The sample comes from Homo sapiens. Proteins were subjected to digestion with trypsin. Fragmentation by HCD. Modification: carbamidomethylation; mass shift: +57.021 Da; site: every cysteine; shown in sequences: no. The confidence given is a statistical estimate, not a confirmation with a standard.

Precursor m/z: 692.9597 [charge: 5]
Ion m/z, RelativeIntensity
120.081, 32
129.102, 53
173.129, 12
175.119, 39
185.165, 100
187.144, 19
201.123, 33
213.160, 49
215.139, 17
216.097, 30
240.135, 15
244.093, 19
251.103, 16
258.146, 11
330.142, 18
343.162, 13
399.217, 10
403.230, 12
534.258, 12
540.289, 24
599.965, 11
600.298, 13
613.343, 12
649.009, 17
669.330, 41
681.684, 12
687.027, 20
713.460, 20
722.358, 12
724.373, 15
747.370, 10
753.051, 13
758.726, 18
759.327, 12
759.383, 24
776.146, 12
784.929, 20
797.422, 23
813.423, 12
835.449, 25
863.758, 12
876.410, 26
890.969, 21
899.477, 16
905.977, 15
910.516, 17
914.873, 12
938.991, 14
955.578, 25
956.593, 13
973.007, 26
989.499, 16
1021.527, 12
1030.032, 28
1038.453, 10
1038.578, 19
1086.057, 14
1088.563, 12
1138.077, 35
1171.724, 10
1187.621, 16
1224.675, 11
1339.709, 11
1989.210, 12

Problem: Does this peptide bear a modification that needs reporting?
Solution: No modification to report.

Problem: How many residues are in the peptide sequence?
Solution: 29 residues.

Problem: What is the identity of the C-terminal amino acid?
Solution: Residue: arginine (R).

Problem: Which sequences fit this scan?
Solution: VLFEKEVNEVSQNFQTTKDSVQLKEHLDR 99%

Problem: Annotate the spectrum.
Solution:
| m/z | ion |
|---|---|
| 175.119 | y1 |
| 403.230 | y3 |
| 540.289 | y4 |
| 669.330 | y5 |
| 797.422 | y6 |
| 399.217 | y6(2+) |
| 910.516 | y7 |
| 1038.578 | y8 |
| 1224.675 | y10 |
| 1339.709 | y11 |
| 784.929 | y13(2+) |
| 835.449 | y14(2+) |
| 899.477 | y15(2+) |
| 973.007 | y16(2+) |
| 649.009 | y16(3+) |
| 1030.032 | y17(2+) |
| 687.027 | y17(3+) |
| 758.726 | y19(3+) |
| 213.160 | b2 |
| 1088.563 | b9 |
| 1187.621 | b10 |
| 1021.527 | y8-NH3 |
| 890.969 | y15-NH3(2+) |
| 185.165 | a2 |
| 216.097 | internal-SQ |
| 240.135 | internal-EK-H2O |
| 244.093 | internal-NE |
| 258.146 | internal-EK |
| 330.142 | internal-SQN |
| 343.162 | internal-EVN |
| 534.258 | internal-FEKE |
| 120.081 | F immonium |

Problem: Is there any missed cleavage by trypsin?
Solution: The count is 3, after K5, K18 and K24.

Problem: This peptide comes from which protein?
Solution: Protein Niban 1 (NIBAN1, Q9BZQ8), residues 367 to 395.

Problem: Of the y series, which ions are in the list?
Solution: y1, y3, y4, y5, y6, y7, y8, y10, y11, y13, y14, y15, y16, y17 and y19.